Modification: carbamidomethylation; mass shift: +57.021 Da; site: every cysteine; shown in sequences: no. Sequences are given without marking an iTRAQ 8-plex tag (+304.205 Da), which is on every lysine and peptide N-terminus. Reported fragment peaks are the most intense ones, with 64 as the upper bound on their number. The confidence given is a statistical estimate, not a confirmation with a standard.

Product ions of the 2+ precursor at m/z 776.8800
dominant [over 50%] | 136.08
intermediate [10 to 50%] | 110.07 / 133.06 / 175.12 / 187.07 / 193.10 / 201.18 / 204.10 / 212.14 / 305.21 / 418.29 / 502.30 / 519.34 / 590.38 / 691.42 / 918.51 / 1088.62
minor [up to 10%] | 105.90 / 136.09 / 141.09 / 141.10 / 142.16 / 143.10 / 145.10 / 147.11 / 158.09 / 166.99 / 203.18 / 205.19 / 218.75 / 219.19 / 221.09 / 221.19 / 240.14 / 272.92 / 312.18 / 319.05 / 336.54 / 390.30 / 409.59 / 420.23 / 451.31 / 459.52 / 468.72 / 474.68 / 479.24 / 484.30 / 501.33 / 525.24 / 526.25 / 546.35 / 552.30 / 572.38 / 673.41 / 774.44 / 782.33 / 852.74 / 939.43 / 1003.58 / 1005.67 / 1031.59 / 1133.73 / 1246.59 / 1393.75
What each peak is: 175.12 (y1) | 420.23 (y3) | 519.34 (y4) | 590.38 (y5) | 918.51 (y7) | 1005.67 (y8) | 782.33 (b4) | 1133.73 (b7) | 158.09 (y1-NH3) | 501.33 (y4-H2O) | 502.30 (y4-NH3) | 673.41 (y6-H3PO4)
Top hit: SRSFT[Phospho]AVNMR
Certainty: 35%
Other contenders: S[Phospho]RSFTAVNMR 35%; SRS[Phospho]FTAVNMR 25%
Positional isomers that this scan does not fully resolve.
Measured neutral mass: 1551.745 Da

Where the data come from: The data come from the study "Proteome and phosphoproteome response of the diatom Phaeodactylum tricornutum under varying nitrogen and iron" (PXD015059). The sample originates from Phaeodactylum tricornutum. Sample details: material: cells; fraction: fraction 2. Tandem mass spectra were obtained on LTQ Orbitrap Velos. Fragment masses are of low resolution, good to about 0.5 m/z.